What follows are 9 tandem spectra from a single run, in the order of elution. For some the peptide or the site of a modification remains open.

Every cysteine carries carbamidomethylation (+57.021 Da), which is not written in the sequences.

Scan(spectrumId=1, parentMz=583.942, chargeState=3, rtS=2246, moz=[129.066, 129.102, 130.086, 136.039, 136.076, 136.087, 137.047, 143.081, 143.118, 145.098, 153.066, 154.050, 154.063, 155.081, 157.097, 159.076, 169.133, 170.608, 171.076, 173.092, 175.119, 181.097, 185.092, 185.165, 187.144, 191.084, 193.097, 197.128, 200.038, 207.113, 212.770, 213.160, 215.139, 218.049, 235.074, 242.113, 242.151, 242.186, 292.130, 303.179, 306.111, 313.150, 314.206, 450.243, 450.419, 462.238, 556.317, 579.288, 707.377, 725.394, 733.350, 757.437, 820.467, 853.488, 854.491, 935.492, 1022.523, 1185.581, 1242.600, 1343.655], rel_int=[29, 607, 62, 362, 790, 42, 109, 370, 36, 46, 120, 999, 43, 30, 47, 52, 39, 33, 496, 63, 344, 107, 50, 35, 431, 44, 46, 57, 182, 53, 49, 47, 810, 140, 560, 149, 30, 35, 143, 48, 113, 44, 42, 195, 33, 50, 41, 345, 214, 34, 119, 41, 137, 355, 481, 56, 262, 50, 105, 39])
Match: SM[Oxidation]ATTGYSDLKEFQR (confidence 99%)
Matched intensity: 37%
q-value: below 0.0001
Order taken from the database: S1-M2
Fragment matches: imm. Y at 136.076 | b2-CH4SO at 171.076 | y1 at 175.119 | b2 at 235.074 | b3-CH4SO at 242.113 | y2 at 303.179 | b3 at 306.111 | y3 at 450.243 | y4 at 579.288 | y5 at 707.377 | y6 at 820.467 | y7 at 935.492 | y8 at 1022.523 | y9 at 1185.581 | y10 at 1242.600 | y11 at 1343.655

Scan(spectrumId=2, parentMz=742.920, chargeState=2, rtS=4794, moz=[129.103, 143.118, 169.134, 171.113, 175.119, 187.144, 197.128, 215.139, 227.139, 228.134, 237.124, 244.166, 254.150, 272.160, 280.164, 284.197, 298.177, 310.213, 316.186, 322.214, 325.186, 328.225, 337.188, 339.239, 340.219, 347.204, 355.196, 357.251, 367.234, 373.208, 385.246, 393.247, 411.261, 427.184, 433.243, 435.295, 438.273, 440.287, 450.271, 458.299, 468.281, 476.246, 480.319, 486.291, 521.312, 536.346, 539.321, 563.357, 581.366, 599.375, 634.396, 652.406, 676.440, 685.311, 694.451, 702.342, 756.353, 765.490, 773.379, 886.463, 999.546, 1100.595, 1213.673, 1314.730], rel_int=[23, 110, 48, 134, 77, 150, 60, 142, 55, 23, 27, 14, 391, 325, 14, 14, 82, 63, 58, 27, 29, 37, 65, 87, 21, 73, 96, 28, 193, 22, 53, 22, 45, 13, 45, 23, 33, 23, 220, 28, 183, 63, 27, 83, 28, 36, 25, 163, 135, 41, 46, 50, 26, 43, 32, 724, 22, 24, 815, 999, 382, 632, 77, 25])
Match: GLTITILAPEEATR (confidence 50%); else GLTLTILAPEEATR (confidence 50%)
I/L variants: identical fragment masses.
Fragment matches (best match): a2 at 143.118 | b2 at 171.113 | y1 at 175.119 | internal LT-CO at 187.144 | internal LT-H2O at 197.128 | internal LT at 215.139 | a3 at 244.166 | b3-H2O at 254.150 | b3 at 272.160 | internal TIT-H2O at 298.177 | internal LTI-H2O at 310.213 | internal TIT at 316.186 | internal LTI at 328.225 | y3 at 347.204 | a4 at 357.251 | b4-H2O at 367.234 | b4 at 385.246 | internal APEE at 427.184 | a5 at 458.299 | b5-H2O at 468.281 | y4 at 476.246 | b5 at 486.291 | b6-H2O at 581.366 | b6 at 599.375 | y6-NH3 at 685.311 | b7-H2O at 694.451 | y6 at 702.342 | y7-NH3 at 756.353 | b8-H2O at 765.490 | y7 at 773.379 | y8 at 886.463 | y9 at 999.546 | y10 at 1100.595 | y11 at 1213.673 | y12 at 1314.730

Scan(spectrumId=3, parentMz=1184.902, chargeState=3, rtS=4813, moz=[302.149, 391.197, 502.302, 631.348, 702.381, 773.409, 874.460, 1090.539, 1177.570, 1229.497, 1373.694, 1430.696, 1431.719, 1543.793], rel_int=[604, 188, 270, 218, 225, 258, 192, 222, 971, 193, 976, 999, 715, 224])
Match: FTAAMAAVEATDPM[Oxidation]RDDTVLGPVSSETAAENLQK (confidence 70%); else FTAAM[Oxidation]AAVEATDPMRDDTVLGPVSSETAAENLQK (confidence 20%)
Localization is not certain.
Fragment matches (best match): b3-H2O at 302.149 | b4 at 391.197 | y4 at 502.302 | y5 at 631.348 | y6 at 702.381 | y7 at 773.409 | y8 at 874.460 | y10 at 1090.539 | y11 at 1177.570 | y13 at 1373.694 | y14 at 1430.696 | y15 at 1543.793

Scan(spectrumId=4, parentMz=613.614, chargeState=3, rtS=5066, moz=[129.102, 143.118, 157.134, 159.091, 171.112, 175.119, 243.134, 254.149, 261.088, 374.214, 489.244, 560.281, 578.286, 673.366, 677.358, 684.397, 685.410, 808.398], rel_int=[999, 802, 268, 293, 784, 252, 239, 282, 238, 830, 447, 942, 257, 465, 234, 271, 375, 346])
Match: METEGADFADVLADAQR (confidence 90%)
Matched intensity: 38%
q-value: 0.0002
Order taken from the database: M1-E2, T3-V11, A15-Q16
Fragment matches: y1 at 175.119 | b2 at 261.088 | y3 at 374.214 | y4 at 489.244 | y5 at 560.281 | y6 at 673.366

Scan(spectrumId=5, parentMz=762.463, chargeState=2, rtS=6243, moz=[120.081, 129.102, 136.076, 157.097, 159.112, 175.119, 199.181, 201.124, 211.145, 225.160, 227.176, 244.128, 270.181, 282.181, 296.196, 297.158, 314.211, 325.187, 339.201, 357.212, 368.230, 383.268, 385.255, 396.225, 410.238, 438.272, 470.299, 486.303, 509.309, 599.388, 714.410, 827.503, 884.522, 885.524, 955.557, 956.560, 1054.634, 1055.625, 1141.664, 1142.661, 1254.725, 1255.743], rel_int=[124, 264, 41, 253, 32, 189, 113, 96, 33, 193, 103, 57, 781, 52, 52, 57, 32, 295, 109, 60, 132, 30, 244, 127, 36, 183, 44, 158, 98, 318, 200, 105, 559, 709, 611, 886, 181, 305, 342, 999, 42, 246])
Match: GVLLSVAGIDLTPIR (confidence 99%)
Matched intensity: 51%
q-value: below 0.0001
Order taken from the database: G1-V2, P13-I14
Fragment matches: a2 at 129.102 | b2 at 157.097 | y1 at 175.119 | internal LL-CO at 199.181 | internal LS at 201.124 | internal PI at 211.145 | internal LL at 227.176 | b3 at 270.181 | y3-NH3 at 368.230 | b4 at 383.268 | y3 at 385.255 | b5 at 470.299 | y4 at 486.303 | y5 at 599.388 | y6 at 714.410 | y7 at 827.503 | y8 at 884.522 | y9 at 955.557 | y10 at 1054.634 | y11 at 1141.664 | y12 at 1254.725

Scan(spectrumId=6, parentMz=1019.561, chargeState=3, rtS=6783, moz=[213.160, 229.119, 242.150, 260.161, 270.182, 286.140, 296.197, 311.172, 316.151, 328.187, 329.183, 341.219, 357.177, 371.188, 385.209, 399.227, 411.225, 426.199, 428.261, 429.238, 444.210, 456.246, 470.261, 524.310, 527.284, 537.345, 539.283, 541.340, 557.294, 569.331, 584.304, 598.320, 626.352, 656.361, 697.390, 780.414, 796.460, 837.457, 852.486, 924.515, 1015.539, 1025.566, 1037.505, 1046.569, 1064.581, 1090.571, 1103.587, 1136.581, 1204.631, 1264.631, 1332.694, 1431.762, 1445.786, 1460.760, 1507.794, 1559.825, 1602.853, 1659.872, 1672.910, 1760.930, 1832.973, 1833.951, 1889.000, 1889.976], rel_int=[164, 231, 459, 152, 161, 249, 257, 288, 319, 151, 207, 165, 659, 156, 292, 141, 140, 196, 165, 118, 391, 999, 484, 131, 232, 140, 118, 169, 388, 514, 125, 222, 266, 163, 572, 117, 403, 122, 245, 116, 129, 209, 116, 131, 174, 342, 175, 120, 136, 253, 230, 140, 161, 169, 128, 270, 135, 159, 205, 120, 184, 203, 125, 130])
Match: AVVDAIGAVQTGPGDRPVEPVVLQSIDIVAA (confidence 90%)
Matched intensity: 55%
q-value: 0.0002
Order taken from the database: A1-V3, G12-R16, P17-V22, L23-I28, V29-A31
Fragment matches: y3-H2O at 242.150 | y3 at 260.161 | b3 at 270.182 | internal VDA at 286.140 | internal PVV at 296.197 | internal VQT-H2O at 311.172 | internal SID at 316.151 | internal DIV at 328.187 | internal VQT at 329.183 | internal VLQ at 341.219 | internal DAIG at 357.177 | b4 at 385.209 | internal VDAI at 399.227 | internal SIDI at 429.238 | internal QSID at 444.210 | b5 at 456.246 | y5-H2O at 470.261 | a6 at 541.340 | b6 at 569.331 | b7 at 626.352 | b8 at 697.390 | b9 at 796.460 | b10 at 924.515 | b11 at 1025.566 | b22^2 at 1064.581 | b16 at 1507.794

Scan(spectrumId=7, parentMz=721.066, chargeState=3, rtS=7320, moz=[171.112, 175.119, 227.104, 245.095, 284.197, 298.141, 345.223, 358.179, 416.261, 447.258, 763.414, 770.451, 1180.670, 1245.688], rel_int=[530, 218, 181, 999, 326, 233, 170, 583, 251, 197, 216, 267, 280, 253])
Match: VAIYLPM[Oxidation]IPEAIASM[Oxidation]LAVAR (confidence 65%); else VALYLPM[Oxidation]IPEAIASM[Oxidation]LAVAR (confidence 25%)
I/L variants: identical fragment masses.
Fragment matches (best match): b2 at 171.112 | y1 at 175.119 | internal PE at 227.104 | internal PM[Oxidation] at 245.095 | b3 at 284.197 | internal PEA at 298.141 | y3 at 345.223 | internal LPM[Oxidation] at 358.179 | y4 at 416.261 | b4 at 447.258 | y7 at 763.414 | y8-CH4SO at 770.451 | y12-CH4SO at 1180.670

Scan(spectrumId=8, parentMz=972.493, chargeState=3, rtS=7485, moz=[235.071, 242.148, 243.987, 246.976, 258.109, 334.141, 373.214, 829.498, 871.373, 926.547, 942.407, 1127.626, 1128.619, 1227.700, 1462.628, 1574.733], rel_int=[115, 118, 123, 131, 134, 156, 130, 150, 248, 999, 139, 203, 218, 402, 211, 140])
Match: [Gln->pyro-Glu]-QGSMFEPLAGEAFDLIVSNPPFVITPR (confidence 60%)
Fragment matches: internal LAG at 242.148 | internal AGE at 258.109 | internal AFD at 334.141 | y3 at 373.214 | y7 at 829.498 | y8 at 926.547 | y10 at 1127.626 | y10 13C at 1128.619

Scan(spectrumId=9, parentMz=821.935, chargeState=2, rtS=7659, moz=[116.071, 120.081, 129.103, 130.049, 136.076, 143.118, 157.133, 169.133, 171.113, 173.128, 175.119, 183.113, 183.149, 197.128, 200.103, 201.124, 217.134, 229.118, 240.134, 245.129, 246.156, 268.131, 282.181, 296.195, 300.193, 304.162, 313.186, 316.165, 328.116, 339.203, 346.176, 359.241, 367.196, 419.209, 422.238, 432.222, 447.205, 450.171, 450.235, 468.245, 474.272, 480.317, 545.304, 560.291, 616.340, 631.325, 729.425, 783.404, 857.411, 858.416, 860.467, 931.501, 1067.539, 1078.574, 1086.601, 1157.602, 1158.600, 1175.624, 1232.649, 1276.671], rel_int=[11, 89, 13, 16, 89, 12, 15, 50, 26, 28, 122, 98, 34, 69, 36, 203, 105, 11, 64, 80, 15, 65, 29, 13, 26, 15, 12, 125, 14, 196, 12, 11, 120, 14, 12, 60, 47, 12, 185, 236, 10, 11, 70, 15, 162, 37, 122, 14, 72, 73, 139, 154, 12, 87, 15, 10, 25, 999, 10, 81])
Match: [Gln->pyro-Glu]-QGVVTPFAMIALQER (confidence 99%)
Matched intensity: 85%
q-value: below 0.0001
Order taken from the database: Q1-V3
Fragment matches: imm. F at 120.081 | internal VT-CO at 173.128 | y1 at 175.119 | internal VT-H2O at 183.113 | internal VT at 201.124 | internal PF-CO at 217.134 | a3 at 240.134 | internal PF at 245.129 | b3 at 268.131 | internal VVT-H2O at 282.181 | internal VVT at 300.193 | y2 at 304.162 | internal ALQ at 313.186 | internal PFA at 316.165 | a4 at 339.203 | internal TPF at 346.176 | b4 at 367.196 | y3 at 432.222 | internal PFAM at 447.205 | b5-H2O at 450.235 | b5 at 468.245 | y4 at 545.304 | internal PFAMI at 560.291 | y5 at 616.340 | internal PFAMIA at 631.325 | y6 at 729.425 | b8 at 783.404 | y7 at 860.467 | y8 at 931.501 | y9 at 1078.574 | y10-H2O at 1157.602 | y10-NH3 at 1158.600 | y10 at 1175.624 | y11 at 1276.671

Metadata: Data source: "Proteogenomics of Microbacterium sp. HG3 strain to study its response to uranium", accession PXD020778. Sample species: Microbacterium sp. Conditions of this sample: strain: HG3. Digestion: trypsin. What were the spectra measured on? Q Exactive HF.